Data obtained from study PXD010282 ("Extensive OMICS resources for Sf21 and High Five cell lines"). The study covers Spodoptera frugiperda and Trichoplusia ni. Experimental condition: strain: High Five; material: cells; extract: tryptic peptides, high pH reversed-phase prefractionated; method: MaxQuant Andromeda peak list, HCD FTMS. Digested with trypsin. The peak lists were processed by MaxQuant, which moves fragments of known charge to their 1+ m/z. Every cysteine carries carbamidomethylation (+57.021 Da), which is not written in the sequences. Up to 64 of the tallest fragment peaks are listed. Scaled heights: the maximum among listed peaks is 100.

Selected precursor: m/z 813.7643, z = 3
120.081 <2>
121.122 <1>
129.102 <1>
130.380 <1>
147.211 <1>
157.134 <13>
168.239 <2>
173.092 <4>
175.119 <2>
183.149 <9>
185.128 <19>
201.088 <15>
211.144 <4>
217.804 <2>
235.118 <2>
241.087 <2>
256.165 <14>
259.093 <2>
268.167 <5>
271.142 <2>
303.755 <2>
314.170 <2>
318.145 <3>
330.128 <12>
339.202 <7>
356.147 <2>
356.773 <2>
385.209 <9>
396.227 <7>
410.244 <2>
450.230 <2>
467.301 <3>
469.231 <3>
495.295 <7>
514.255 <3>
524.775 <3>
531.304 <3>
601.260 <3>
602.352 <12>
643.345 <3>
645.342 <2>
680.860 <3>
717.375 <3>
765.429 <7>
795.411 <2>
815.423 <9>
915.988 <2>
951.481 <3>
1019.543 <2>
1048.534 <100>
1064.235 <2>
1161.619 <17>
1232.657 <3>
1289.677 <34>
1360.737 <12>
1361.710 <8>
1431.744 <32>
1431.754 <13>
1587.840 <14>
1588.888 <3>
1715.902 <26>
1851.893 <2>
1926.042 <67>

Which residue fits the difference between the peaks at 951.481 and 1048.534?
A residue mass of 97.053, that of proline (P), matches the observed gap of 97.053.

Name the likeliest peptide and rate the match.
ALAEEPLGAGVAAGALPHPDAWLGR (confident)

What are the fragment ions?
a2 (157.134); int. AE-CO (173.092); y1 (175.119); int. PL-CO (183.149); b2 (185.128); int. AE (201.088); int. PL (211.144); int. PH (235.118); b3 (256.165); int. EE (259.093); int. PLG (268.167); int. AAGA (271.142); int. LAE (314.170); int. AEE (330.128); int. PLGA (339.202); int. EEP (356.147); b4 (385.209); int. PLGAG (396.227); int. EEPL (469.231); int. PLGAGV (495.295); b5 (514.255); y9(2+) (524.775); y4 (531.304); y12(2+) (645.342); y13(2+) (680.860); y6 (717.375); y8 (951.481); y21-NH3(2+) (1019.543); y9 (1048.534); y10 (1161.619); y11 (1232.657); y12 (1289.677); y14 (1431.744); y16 (1587.840); y18 (1715.902); y20 (1926.042)